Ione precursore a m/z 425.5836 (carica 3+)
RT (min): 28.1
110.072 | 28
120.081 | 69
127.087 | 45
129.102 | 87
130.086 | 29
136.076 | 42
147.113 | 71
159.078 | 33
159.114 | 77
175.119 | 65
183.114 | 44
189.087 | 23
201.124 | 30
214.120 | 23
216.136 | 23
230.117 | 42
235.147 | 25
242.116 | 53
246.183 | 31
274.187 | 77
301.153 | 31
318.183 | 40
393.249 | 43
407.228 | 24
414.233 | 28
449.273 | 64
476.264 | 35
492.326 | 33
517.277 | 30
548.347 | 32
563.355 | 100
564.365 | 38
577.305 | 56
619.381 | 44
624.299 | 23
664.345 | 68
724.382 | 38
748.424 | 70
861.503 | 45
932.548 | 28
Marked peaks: 147.113 is y1; 449.273 is y4; 548.347 is y5; 619.381 is y6; 748.424 is y7; 861.503 is y8; 932.548 is y9; 201.124 is b2; 414.233 is b5; 129.102 is y1-H2O; 130.086 is y1-NH3; 216.136 is y4-H2O^2; 183.114 is b2-H2O; 214.120 is int. AAA; 301.153 is int. SAAA
Assignment: LSAAAIEAVSSKK [secure, 99%]
Mods: none
Explained intensity: 36%
Order not fixed by the main ion series: L1-S2, S10-K12

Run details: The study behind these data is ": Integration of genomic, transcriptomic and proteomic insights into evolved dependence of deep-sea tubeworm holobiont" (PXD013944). Metaproteomic profiling of the symbiont-bearing trophosome of a methane-seep tubeworm, integrated with symbiont genome and holobiont transcriptome data, to study host-symbiont interdependence. Trophosome tissue from three individuals served as replicates; there are no experimental treatment groups. Sample details: organism: Paraescarpia echinospica with endosymbiont; material: trophosome; setting: deep-sea cold seep. Proteins were subjected to digestion with trypsin. Recorded on LTQ Orbitrap.